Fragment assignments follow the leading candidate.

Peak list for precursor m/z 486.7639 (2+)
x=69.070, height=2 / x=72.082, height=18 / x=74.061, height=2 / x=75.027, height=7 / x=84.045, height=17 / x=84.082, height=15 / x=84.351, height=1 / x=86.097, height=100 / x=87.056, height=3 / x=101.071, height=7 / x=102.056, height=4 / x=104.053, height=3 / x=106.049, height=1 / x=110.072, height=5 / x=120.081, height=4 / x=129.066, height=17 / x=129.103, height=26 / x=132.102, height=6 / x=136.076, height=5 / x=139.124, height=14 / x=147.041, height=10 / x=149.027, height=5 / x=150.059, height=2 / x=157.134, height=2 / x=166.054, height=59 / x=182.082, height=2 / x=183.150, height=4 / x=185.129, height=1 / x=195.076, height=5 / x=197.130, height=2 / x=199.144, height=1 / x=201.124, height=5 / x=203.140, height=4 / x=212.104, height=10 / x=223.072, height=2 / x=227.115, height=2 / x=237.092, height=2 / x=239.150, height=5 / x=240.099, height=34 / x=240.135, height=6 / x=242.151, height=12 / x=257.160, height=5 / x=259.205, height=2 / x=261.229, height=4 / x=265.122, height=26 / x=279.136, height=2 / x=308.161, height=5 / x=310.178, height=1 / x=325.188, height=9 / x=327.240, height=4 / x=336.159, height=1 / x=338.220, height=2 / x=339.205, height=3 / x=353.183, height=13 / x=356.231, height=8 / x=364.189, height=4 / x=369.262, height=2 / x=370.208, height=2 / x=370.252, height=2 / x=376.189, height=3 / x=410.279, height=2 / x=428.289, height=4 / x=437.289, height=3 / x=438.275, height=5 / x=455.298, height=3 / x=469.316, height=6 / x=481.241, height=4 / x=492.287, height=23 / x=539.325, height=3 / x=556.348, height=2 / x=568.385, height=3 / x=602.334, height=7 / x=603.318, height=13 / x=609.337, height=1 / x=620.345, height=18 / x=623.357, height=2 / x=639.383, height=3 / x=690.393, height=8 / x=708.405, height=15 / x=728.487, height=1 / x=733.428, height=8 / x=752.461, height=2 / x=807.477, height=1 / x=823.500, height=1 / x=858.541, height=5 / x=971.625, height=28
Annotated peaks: 72.082 imm V, 84.045 a1, 84.082 imm K-NH3, 86.097 imm L/I, 101.071 imm Q, 102.056 y1-CH4SO, 104.053 imm M, 166.054 y1, 199.144 internal VV, 201.124 y2-CH4SO, 212.104 a2, 223.072 b2-NH3, 240.099 b2, 242.151 internal QI, 257.160 internal QK, 265.122 y2, 325.188 a3, 327.240 internal KVV, 336.159 b3-NH3, 353.183 b3, 356.231 internal QKV, 364.189 y3, 370.208 internal QIQ, 428.289 y4-CH4SO, 455.298 internal QKVV, 469.316 internal IQKV, 481.241 b4, 492.287 y4, 556.348 y5-CH4SO, 603.318 y5-NH3, 609.337 b5, 620.345 y5, 690.393 b6-H2O, 708.405 b6, 733.428 y6, 807.477 b7
Plausible peptides:
1) [Gln->pyro-Glu]-QQIQKVVM[Oxidation] (0.99)
Modifications: cyclisation to pyroglutamate on the N-terminus and oxidation on M8; Taxon: Homo sapiens; Neutral mass: 971.513 Da

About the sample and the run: Organism(s): Homo sapiens. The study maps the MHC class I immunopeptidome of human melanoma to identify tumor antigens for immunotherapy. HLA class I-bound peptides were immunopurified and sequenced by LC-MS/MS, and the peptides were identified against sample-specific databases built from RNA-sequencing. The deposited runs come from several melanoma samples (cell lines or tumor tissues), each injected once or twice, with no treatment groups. Recorded for this sample: extract: MHC class I immunoprecipitated peptides. Digestion: none; peptides measured without protease treatment. Instrument used: orbitrap.